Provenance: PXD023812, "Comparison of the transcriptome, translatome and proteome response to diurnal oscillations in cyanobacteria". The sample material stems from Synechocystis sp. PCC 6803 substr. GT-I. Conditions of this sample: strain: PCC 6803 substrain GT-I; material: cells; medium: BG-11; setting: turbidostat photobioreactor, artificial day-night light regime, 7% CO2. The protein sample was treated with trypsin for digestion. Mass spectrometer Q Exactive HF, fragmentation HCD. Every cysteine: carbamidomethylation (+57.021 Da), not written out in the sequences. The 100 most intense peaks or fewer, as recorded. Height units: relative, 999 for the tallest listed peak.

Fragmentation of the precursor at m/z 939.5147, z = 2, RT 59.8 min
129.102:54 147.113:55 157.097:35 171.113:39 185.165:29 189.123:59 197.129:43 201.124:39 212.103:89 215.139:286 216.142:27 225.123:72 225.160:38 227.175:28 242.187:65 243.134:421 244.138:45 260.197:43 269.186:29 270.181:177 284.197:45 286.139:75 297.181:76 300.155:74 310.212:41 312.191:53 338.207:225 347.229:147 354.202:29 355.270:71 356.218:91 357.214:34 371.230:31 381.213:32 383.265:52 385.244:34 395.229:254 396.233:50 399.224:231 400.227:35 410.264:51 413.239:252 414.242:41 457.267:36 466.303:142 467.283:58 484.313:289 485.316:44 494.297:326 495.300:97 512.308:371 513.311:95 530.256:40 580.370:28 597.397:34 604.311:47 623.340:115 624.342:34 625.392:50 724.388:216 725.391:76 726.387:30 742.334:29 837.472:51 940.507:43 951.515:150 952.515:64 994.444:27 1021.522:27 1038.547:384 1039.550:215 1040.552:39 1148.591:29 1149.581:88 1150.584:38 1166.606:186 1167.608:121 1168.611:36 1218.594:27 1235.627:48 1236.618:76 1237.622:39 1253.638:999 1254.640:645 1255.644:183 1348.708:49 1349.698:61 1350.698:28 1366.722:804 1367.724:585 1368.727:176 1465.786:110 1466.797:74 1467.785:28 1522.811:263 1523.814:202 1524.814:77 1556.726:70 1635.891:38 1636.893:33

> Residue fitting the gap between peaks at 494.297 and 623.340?
The observed gap, 129.043, agrees with the residue mass of glutamate (E), 129.043.

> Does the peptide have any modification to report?
Modifications to report: none.

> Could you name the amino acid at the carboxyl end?
Lysine, i.e. K.

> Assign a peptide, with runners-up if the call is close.
- ELLGVISQSNITEFSLK (secure)

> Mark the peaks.
- y1-H2O, 129.102
- y1, 147.113
- internal-GV, 157.097
- internal-LG, 171.113
- internal-IS, 201.124
- a2, 215.139
- a2 iso1, 216.142
- b2-H2O, 225.123
- internal-LL, 227.175
- y2-H2O, 242.187
- b2, 243.134
- b2 iso1, 244.138
- y2, 260.197
- internal-LGV, 270.181
- internal-LLG, 284.197
- b3-H2O, 338.207
- y3, 347.229
- b3, 356.218
- internal-GVIS, 357.214
- internal-LLGV, 383.265
- a4, 385.244
- b4-H2O, 395.229
- b4-H2O iso1, 396.233
- b4, 413.239
- b4 iso1, 414.242
- a5, 484.313
- a5 iso1, 485.316
- y4, 494.297
- y4 iso1, 495.300
- b5, 512.308
- b5 iso1, 513.311
- a6, 597.397
- y5, 623.340
- y5 iso1, 624.342
- b6, 625.392
- y6, 724.388
- y6 iso1, 725.391
- y7, 837.472
- y8, 951.515
- y8 iso1, 952.515
- y9-NH3, 1021.522
- y9, 1038.547
- y9 iso1, 1039.550
- y9 iso2, 1040.552
- y10-H2O, 1148.591
- y10-NH3, 1149.581
- y10-NH3 iso1, 1150.584
- y10, 1166.606
- y10 iso1, 1167.608
- y10 iso2, 1168.611
- y11-H2O, 1235.627
- y11-NH3, 1236.618
- y11-NH3 iso1, 1237.622
- y11, 1253.638
- y11 iso1, 1254.640
- y11 iso2, 1255.644
- y12-H2O, 1348.708
- y12-NH3, 1349.698
- y12-NH3 iso1, 1350.698
- y12, 1366.722
- y12 iso1, 1367.724
- y12 iso2, 1368.727
- y13, 1465.786
- y13 iso1, 1466.797
- y14, 1522.811
- y14 iso1, 1523.814
- y14 iso2, 1524.814
- y15, 1635.891
- y15 iso1, 1636.893

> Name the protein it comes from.
Biotin carboxyl carrier protein of acetyl-CoA carboxylase (accB, Q55120), residues 10 to 26.

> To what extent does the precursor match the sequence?
Calc. m/z 939.5146, error +0.1 ppm.